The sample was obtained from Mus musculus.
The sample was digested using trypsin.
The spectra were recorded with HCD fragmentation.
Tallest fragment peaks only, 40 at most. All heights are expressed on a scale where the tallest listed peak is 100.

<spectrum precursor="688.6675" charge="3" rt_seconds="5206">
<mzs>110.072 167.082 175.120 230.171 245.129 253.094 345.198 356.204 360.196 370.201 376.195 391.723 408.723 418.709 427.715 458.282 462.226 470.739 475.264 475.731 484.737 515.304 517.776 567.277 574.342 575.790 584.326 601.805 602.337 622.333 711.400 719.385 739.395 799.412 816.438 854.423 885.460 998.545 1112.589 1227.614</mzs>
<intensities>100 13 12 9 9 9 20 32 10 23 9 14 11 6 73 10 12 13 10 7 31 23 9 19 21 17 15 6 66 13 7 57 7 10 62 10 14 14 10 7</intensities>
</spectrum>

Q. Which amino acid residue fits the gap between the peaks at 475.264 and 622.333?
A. They sit 147.069 apart, and that matches phenylalanine (F) (residue mass 147.068).

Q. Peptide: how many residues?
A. 16 residues in total.

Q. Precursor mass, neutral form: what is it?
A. That works out to 2062.981 Da: (m/z − 1.00728) × 3.

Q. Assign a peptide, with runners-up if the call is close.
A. [TMT6plex]-DLGSHDNLS[Phospho]PPFVNSR (99%)

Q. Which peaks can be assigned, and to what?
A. 175.12: y(1) +R; 376.20: y(3) +NS; 475.26: y(4) +V; 622.33: y(5) +F; 719.39: y(6) +P; 360.20: y(6)(2+); 816.44: y(7) +P; 408.72: y(7)(2+); 345.20: b(1) +[TMT6plex]-D; 458.28: b(2) +L; 515.30: b(3) +G; 602.34: b(4) +S; 739.40: b(5) +H; 370.20: b(5)(2+); 854.42: b(6) +D; 427.72: b(6)(2+); 484.74: b(7)(2+) +N; 799.41: y(7)-NH3; 885.46: y(8)-H3PO4; 998.55: y(9)-H3PO4; 1112.59: y(10)-H3PO4; 1227.61: y(11)-H3PO4; 584.33: b(4)-H2O; 418.71: b(6)-H2O(2+); 475.73: b(7)-H2O(2+); 575.79: b(9)-H3PO4(2+); 574.34: a(4); 711.40: a(5); 245.13: internal PF; 253.09: internal HD; 110.07: immonium H; 230.17: intact tag

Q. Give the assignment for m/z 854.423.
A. The ion at m/z 854.423 is b(6), corresponding to the first 6 residues (DLGSHD), charge 1+.

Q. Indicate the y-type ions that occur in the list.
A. y1, y3, y4, y5, y6 and y7.